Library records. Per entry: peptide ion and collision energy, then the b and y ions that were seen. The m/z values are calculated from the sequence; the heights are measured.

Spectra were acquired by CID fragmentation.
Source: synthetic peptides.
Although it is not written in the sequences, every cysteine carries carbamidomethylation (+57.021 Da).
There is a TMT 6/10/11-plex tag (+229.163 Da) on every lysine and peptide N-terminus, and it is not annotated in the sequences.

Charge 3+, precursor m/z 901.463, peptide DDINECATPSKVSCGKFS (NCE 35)
345.197;19.0 "b1"
414.218;1.0 "y5++"
460.224;55.0 "b2"
573.308;12.0 "b3"
610.376;4.0 "y3"
667.398;11.0 "y4"
685.897;7.0 "y8++"
687.351;17.0 "b4"
729.413;4.0 "y9++"
777.939;100.0 "y10++"
816.394;25.0 "b5"
827.428;16.0 "y5"
828.463;32.0 "y11++"
845.430;41.0 "b11++"
863.982;12.0 "y12++"
914.460;29.0 "y6"
938.480;10.0 "b13++"
943.997;25.0 "y13++"
976.424;13.0 "b6"
1008.518;16.0 "y14++"
1013.529;25.0 "y7"
1018.495;5.0 "b14++"
1047.006;4.0 "b15++"
1047.461;21.0 "b7"
1065.540;23.0 "y15++"
1122.082;64.0 "y16++"
1148.509;35.0 "b8"
1179.595;31.0 "y17++"
1245.562;1.0 "b9"
1332.594;3.0 "b10"
1370.787;2.0 "y8"
1457.819;5.0 "y9"
1554.871;16.0 "y10"
1655.919;2.0 "y11"
1726.956;1.0 "y12"
1788.920;1.0 "b12"

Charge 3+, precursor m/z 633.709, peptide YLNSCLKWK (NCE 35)
376.276;35.1 "y1"
393.234;32.4 "b1"
460.310;18.9 "y3++"
506.318;18.9 "b2"
516.852;16.2 "y4++"
562.355;59.5 "y2"
596.867;21.6 "y5++"
620.361;16.2 "b3"
640.383;8.1 "y6++"
669.386;51.4 "b7++"
697.405;54.1 "y7++"
707.393;5.4 "b4"
753.947;100.0 "y8++"
762.426;35.1 "b8++"
867.423;10.8 "b5"
919.613;10.8 "y3"
980.507;8.1 "b6"
1032.697;2.7 "y4"

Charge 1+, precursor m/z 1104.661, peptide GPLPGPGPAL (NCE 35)
384.244;3.0 "b2"
454.266;22.0 "y5"
497.328;59.0 "b3"
511.287;5.0 "y6"
594.381;4.0 "b4"
608.340;100.0 "y7"
651.403;42.0 "b5"
721.424;3.0 "y8"
748.456;2.0 "b6"
805.477;29.0 "b7"
818.477;13.0 "y9"
902.530;2.0 "b8"
973.567;42.0 "b9"

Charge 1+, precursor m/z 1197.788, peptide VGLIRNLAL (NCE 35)
386.260;11.0 "b2"
499.344;28.0 "b3"
586.367;4.0 "y5"
612.428;34.0 "b4"
699.451;5.0 "y6"
768.529;32.0 "b5"
812.535;4.0 "y7"
869.557;10.0 "y8"
882.572;55.0 "b6"
995.656;50.0 "b7"
1066.693;100.0 "b8"

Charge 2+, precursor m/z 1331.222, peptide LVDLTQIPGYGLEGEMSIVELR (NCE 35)
442.323;4.3 "b2"
516.314;1.4 "y4"
557.350;39.1 "b3"
670.434;14.5 "b4"
716.430;2.9 "y6"
771.481;15.9 "b5"
847.471;7.2 "y7"
881.956;18.8 "y16++"
899.540;71.0 "b6"
945.985;1.4 "y17++"
976.513;1.4 "y8"
996.509;2.9 "y18++"
1012.624;76.8 "b7"
1033.535;17.4 "y9"
1053.051;2.9 "y19++"
1109.677;2.9 "b8"
1110.564;2.9 "y20++"
1160.099;1.4 "y21++"
1162.577;5.8 "y10"
1166.698;5.8 "b9"
1275.661;8.7 "y11"
1332.683;1.4 "y12"
1386.783;1.4 "b11"
1495.746;4.3 "y13"
1499.867;1.4 "b12"
1552.768;4.3 "y14"
1628.910;2.9 "b13"
1649.820;100.0 "y15"
1762.904;11.6 "y16"
1814.974;2.9 "b15"
1890.963;2.9 "y17"
1992.011;4.3 "y18"

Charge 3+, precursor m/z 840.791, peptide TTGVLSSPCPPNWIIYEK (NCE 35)
376.276;24.0 "y1"
432.266;1.0 "b2"
447.779;2.0 "y5++"
489.287;7.0 "b3"
505.318;18.0 "y2"
588.355;8.0 "b4"
646.366;2.0 "y8++"
668.382;45.0 "y3"
694.892;100.0 "y9++"
701.440;13.0 "b5"
774.908;5.0 "y10++"
781.466;40.0 "y4"
788.472;16.0 "b6"
823.434;96.0 "y11++"
866.950;17.0 "y12++"
875.504;53.0 "b7"
894.550;16.0 "y5"
910.466;5.0 "y13++"
967.008;3.0 "y14++"
972.556;2.0 "b8"
1016.542;1.0 "y15++"
1045.053;1.0 "y16++"
1080.629;5.0 "y6"
1095.577;2.0 "y17++"
1132.587;39.0 "b9"
1229.640;2.0 "b10"
1291.725;1.0 "y8"
1388.778;12.0 "y9"
1440.735;1.0 "b12"
1626.815;1.0 "b13"

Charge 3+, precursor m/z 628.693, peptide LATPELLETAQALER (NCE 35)
304.162;90.7 "y2"
343.254;14.0 "b1"
344.193;4.7 "y6++"
394.717;4.7 "y7++"
414.291;9.3 "b2"
417.246;53.5 "y3"
459.238;11.6 "y8++"
488.283;60.5 "y4"
515.339;55.8 "b3"
572.322;44.2 "y10++"
612.392;30.2 "b4"
616.341;100.0 "y5"
685.370;18.6 "y12++"
687.378;58.1 "y6"
735.894;37.2 "y13++"
741.434;46.5 "b5"
771.412;23.3 "y14++"
788.426;55.8 "y7"
854.518;86.1 "b6"
917.469;44.2 "y8"
967.603;20.9 "b7"
1030.553;7.0 "y9"
1096.645;7.0 "b8"
1268.730;4.7 "b10"

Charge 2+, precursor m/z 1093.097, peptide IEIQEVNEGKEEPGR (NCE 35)
329.193;21.0 "y3"
343.254;11.0 "b1"
458.236;15.0 "y4"
472.297;50.0 "b2"
501.283;1.0 "y7++"
585.381;28.0 "b3"
587.278;9.0 "y5"
622.825;2.0 "y9++"
672.359;3.0 "y10++"
713.440;36.0 "b4"
736.881;2.0 "y11++"
799.961;6.0 "b10++"
800.910;3.0 "y12++"
842.482;66.0 "b5"
857.452;26.0 "y13++"
864.483;12.0 "b11++"
921.973;16.0 "y14++"
929.004;35.0 "b12++"
941.551;39.0 "b6"
944.536;7.0 "y6"
977.530;3.0 "b13++"
1001.558;100.0 "y7"
1006.041;21.0 "b14++"
1055.593;23.0 "b7"
1130.600;12.0 "y8"
1184.636;59.0 "b8"
1241.657;4.0 "b9"
1244.643;38.0 "y9"
1343.712;44.0 "y10"
1472.754;25.0 "y11"
1598.915;10.0 "b10"
1600.813;16.0 "y12"
1713.897;23.0 "y13"
1727.958;25.0 "b11"
1842.939;20.0 "y14"
1857.001;47.0 "b12"

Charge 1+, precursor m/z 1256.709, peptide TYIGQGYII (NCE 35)
494.281;10.0 "b2"
607.365;21.0 "b3"
664.387;9.0 "b4"
792.445;25.0 "b5"
849.467;20.0 "b6"
926.498;2.0 "y8"
1012.530;87.0 "b7"
1125.614;100.0 "b8"

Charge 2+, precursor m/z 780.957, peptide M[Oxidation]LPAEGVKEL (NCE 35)
377.206;36.0 "b1"
452.271;1.0 "y6++"
487.790;1.0 "y7++"
490.290;35.0 "b2"
587.342;4.0 "b3"
592.858;11.0 "y9++"
618.402;21.0 "y3"
650.889;50.0 "b8++"
658.380;8.0 "b4"
715.410;82.0 "b9++"
717.471;10.0 "y4"
774.492;26.0 "y5"
787.422;5.0 "b5"
844.444;3.0 "b6"
903.535;6.0 "y6"
943.512;7.0 "b7"
974.572;4.0 "y7"
1071.625;100.0 "y8"
1184.709;24.0 "y9"

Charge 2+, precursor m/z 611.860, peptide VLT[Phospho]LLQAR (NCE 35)
175.119;2.0 "y1"
246.156;7.0 "y2"
300.695;4.0 "y5++"
329.239;10.0 "b1"
374.215;25.0 "y3"
442.323;14.0 "b2"
487.299;21.0 "y4"
600.383;100.0 "y5"
623.337;2.0 "b3"
736.421;5.0 "b4"
781.397;4.0 "y6"
849.505;25.0 "b5"
894.481;6.0 "y7"
977.563;14.0 "b6"
1048.600;8.0 "b7"